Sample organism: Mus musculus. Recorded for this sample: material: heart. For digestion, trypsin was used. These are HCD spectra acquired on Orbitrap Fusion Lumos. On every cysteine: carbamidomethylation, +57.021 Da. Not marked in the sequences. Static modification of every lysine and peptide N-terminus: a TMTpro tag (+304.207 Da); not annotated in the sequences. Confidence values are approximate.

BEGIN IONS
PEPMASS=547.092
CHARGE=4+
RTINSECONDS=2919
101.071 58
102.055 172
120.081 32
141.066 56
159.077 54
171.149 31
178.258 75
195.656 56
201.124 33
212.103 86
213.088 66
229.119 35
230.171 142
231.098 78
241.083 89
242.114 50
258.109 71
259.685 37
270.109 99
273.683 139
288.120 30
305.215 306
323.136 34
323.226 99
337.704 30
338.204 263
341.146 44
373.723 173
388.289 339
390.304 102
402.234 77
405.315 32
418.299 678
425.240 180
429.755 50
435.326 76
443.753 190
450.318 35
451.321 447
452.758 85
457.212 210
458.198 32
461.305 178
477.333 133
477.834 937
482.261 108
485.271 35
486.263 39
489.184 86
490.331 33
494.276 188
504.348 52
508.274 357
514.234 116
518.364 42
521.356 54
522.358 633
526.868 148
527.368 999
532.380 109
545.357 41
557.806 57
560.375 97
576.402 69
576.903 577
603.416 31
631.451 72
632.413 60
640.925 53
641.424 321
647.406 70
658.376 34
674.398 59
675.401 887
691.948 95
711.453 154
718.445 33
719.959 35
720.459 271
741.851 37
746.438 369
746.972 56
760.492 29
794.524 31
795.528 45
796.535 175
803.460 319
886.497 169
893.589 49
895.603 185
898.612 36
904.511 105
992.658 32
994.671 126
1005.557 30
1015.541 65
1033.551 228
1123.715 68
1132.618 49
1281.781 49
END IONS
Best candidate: IQEAGTEVVKAK [high, 99%]
Modifications: only the fixed ones
Molecular formula: C79[13C]21H172N18[15N]6O28
Theoretical neutral mass: 2184.3300 Da
Intensity explained: 63%
Cleavages seen: 10 of 11
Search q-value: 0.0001
Source protein: Malate dehydrogenase, mitochondrial (Mdh2, P08249)
Location: 230-241
Taxon: Mus musculus
Residues the ladder does not order: Q2-E3
Assignments: imm. Q 101.071, imm. E 102.055, internal-GT-18 141.066, internal-GT 159.077, internal-EV-28 201.124, internal-TE-18 213.088, internal-EV 229.119, internal-TE 231.098, internal-QE 258.109, internal-GTE-18 270.109, internal-GTE 288.120, tag ion 305.215, a1 390.304, b1 418.299, y1 451.321, y3(2+) 477.834, y2-18 504.348, a2 518.364, y2 522.358, y4(2+) 527.368, internal-VK 532.380, y5(2+) 576.903, internal-VKA 603.416, internal-VVK 631.451, y6-18(2+) 632.413, y6(2+) 641.424, a3 647.406, b3-17 658.376, b3 675.401, y7(2+) 691.948, y8-18(2+) 711.453, a4 718.445, y8(2+) 720.459, b4 746.438, y9-18(2+) 746.972, internal-EVVK 760.492, b5 803.460, b6-18 886.497, b6 904.511, a7 1005.557, b7-18 1015.541, b7 1033.551, b8 1132.618